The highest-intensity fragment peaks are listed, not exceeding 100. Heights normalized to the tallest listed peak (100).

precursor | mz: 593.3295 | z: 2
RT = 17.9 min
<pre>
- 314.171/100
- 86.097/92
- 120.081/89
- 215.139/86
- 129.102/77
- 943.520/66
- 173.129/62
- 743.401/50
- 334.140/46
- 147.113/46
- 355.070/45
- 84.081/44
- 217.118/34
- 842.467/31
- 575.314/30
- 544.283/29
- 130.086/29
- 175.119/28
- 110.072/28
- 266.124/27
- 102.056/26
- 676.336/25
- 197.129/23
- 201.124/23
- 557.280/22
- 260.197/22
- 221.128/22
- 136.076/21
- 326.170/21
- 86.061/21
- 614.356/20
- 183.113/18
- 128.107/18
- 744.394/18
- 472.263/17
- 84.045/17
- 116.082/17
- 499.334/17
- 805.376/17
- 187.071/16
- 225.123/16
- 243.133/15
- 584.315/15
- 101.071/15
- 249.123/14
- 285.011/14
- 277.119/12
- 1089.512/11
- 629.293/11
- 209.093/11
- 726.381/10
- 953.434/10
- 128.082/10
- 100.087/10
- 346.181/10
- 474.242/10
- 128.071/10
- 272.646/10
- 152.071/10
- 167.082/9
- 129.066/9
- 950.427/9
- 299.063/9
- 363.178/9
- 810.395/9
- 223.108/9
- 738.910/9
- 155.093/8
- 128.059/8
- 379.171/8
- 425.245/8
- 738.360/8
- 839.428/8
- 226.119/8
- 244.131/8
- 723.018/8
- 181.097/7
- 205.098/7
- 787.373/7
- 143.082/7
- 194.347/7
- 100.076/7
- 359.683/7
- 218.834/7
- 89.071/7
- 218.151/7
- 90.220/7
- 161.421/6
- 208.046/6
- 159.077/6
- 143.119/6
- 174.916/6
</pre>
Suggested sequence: EITVEDRPVK - 0.99
Precursor error: +3.7 ppm; Intensity explained: 36%; Backbone bonds with an ion: 6 of 9; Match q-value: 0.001; Source protein: Trigger factor (tig, B0MBM3); Protein's organism: Anaerostipes caccae; Precursor neutral mass: 1184.644 Da
Annotated peaks: 147.113 -> y1+, 499.334 -> y4+, 614.356 -> y5+, 743.401 -> y6+, 842.467 -> y7+, 943.520 -> y8+, 472.263 -> y8++, 243.133 -> b2+, 129.102 -> y1-H2O+, 130.086 -> y1-NH3+, 726.381 -> y6-NH3+, 225.123 -> b2-H2O+, 326.170 -> b3-H2O+, 102.056 -> a1+, 215.139 -> a2+, 584.315 -> precursor-H2O++, 84.045 -> imm E-H2O, 84.081 -> imm K-NH3, 86.097 -> imm L/I

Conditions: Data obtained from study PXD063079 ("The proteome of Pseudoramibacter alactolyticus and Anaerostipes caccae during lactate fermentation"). Species listed for the study: Anaerostipes caccae and Pseudoramibacter alactolyticus. Protease for the digest: trypsin. Which instrument and fragmentation? Q Exactive and HCD.